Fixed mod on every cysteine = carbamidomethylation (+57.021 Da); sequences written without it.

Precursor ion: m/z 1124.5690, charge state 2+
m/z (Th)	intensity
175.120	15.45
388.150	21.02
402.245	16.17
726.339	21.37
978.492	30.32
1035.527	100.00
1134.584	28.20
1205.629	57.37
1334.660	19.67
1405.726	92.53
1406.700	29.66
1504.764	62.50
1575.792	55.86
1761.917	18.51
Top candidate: SANDVSVAVAEAVGGTEAAFVQR
Probability: 99%
Modified residues: none | Formula: C95H154N28O35 | Calculated mass: 2247.1131 Da | Explained intensity: 95% | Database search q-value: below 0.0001 | Taxon: Brucella abortus | Measured neutral mass: 2247.123 Da | Order taken from the database: S1-D4, S6-V7, G15-F20, V21-Q22
Assigned peaks:
ion	m/z
y1	175.120
y3	402.245
y9	978.492
y10	1035.527
y11	1134.584
y12	1205.629
y13	1334.660
y14	1405.726
y15	1504.764
y16	1575.792
y18	1761.917
b4	388.150
b8-H2O	726.339

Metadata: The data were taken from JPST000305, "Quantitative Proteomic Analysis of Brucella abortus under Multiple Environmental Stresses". The sample was obtained from Brucella abortus. Recorded for this sample: strain: 104-M; material: cells. For digestion, trypsin was used. Note that the instrument was Q Exactive.